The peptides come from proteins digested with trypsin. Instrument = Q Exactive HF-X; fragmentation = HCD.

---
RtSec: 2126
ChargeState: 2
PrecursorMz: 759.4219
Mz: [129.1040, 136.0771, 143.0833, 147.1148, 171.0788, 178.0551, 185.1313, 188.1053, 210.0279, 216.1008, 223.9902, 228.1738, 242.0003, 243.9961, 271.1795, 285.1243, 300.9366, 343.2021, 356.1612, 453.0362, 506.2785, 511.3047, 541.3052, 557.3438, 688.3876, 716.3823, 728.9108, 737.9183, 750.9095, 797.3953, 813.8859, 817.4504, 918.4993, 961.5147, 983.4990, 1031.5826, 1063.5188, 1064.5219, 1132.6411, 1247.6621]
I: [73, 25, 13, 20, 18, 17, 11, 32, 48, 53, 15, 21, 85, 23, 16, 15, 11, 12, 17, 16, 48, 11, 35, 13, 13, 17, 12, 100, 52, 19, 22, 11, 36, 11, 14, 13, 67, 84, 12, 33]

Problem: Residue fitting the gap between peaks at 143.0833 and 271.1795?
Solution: A gap of 128.0962 fits lysine (K), residue mass 128.0950.

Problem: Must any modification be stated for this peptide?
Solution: Yes, as follows: carbamylation on the N-terminus.

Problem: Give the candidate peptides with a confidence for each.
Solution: [Carbamyl]-VKDTITDVKDNVK
Conf.: probable, 85%
Next best: none

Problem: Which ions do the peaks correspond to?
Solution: y1 147.1148 | y7 817.4504 | y8 918.4993 | y9 1031.5826 | y10 1132.6411 | y11 1247.6621 | y12^2 688.3876 | b1 143.0833 | b2 271.1795 | y1-18 129.1040 | y2-18 228.1738 | y3-17 343.2021 | precursor-17^2 750.9095

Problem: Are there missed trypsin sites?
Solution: Yes, 2: after K2 and K9.

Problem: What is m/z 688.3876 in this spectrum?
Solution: For m/z 688.3876, the assignment is y12^2: the last 12 residues (KDTITDVKDNVK), charge 2+.

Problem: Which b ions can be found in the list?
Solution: b1 and b2.